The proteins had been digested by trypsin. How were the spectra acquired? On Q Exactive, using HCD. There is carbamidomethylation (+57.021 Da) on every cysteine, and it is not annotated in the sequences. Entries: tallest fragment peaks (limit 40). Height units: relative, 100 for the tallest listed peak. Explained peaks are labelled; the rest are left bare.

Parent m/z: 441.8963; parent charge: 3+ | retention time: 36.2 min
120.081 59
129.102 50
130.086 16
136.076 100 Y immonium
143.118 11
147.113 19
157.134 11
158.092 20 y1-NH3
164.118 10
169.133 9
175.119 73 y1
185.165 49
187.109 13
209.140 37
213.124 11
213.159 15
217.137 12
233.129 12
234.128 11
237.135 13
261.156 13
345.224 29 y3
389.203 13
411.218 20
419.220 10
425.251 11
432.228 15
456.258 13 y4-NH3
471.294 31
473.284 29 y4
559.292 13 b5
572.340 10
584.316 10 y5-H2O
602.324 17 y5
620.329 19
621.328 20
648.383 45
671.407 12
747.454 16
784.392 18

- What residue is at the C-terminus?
  Arginine, R.

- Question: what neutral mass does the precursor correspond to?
  Subtract 1.00728 from the m/z and multiply the result by 3: 1322.667 Da.

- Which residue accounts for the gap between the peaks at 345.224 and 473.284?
  Gap of 128.060 observed, consistent with residue mass 128.059 for glutamine (Q).

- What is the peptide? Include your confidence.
  KMVEAYEQGLR (99%)